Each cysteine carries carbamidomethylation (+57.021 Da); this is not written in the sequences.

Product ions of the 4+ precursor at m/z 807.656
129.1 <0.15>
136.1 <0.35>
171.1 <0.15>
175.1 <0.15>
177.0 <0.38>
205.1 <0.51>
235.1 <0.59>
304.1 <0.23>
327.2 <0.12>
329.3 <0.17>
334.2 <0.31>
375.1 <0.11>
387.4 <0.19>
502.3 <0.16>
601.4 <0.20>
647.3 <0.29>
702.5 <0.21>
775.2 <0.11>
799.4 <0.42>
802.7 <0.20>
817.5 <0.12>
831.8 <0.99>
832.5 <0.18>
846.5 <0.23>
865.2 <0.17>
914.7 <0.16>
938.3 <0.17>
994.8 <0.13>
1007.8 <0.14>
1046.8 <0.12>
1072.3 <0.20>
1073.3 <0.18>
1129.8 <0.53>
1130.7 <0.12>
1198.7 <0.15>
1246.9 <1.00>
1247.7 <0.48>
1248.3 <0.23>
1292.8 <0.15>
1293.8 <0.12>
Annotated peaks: Imm-Y = 136.1, y1+ = 175.1, a2+ = 177.0, b2+ = 205.1, b3+ = 304.1, y3+ = 387.4, y4+ = 502.3, y5+ = 601.4, y20+++ = 799.4, y21+++ = 831.8, y16++ = 914.7, y17++ = 1007.8, y18++ = 1072.3, y19++ = 1129.8, y21++ = 1246.9
Interpretation: GFVYAVVPHDEWSEARPEEVESIVDIVR (0.90)
Formula: C146H219N37O46; Cleavages seen: 12 of 27; Neutral mass: 3226.595 Da

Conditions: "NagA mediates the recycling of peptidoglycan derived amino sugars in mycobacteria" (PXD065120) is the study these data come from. Source species: Mycolicibacterium smegmatis. Recorded for this sample: material: whole cells; medium: Middlebrook 7H9; time: mid-exponential phase (OD600 0.8); genotype: nagA deletion mutant. Proteins were subjected to digestion with trypsin. Data were collected on Orbitrap Fusion. Fragment masses are of low resolution, good to about 0.5 m/z.